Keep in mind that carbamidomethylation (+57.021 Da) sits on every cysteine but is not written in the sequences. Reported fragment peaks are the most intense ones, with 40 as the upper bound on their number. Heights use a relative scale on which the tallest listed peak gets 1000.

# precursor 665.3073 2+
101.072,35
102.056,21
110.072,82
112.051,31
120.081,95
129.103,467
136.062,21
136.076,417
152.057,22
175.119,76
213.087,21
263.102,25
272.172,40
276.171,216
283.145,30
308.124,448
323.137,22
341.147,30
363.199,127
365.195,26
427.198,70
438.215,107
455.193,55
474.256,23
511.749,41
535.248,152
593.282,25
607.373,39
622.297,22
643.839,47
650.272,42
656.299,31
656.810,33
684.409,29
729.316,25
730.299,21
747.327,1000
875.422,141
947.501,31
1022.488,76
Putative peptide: SGYFKPN(deam)GDTSR - 99%
Mods: deamidation on N7 | Elemental formula: C57H84N16O21 | Theoretical neutral mass: 1328.5997 Da | Protein: Valine--tRNA ligase (valS, Q7MZ25) | Position in protein: 35-46 | Protein's organism: Photorhabdus laumondii | Observed mass: 1328.600 Da
Fragment annotation: 120.081 (imm. F); 136.076 (imm. Y); 175.119 (y1); 213.087 (int PN(deam)); 276.171 (int FK); 308.124 (b3); 363.199 (y3); 427.198 (a4); 438.215 (y8++); 455.193 (b4); 511.749 (y9++); 535.248 (y5); 593.282 (y10++); 650.272 (y6); 656.299 (precursor-H2O++); 656.810 (precursor-H2O++ isotope); 729.316 (y7-H2O); 730.299 (y7-NH3); 747.327 (y7); 875.422 (y8); 1022.488 (y9)

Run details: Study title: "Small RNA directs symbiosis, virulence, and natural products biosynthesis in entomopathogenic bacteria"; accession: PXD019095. Sample species: Photorhabdus laumondii. Digestion enzyme: trypsin. The spectra were recorded on Q Exactive.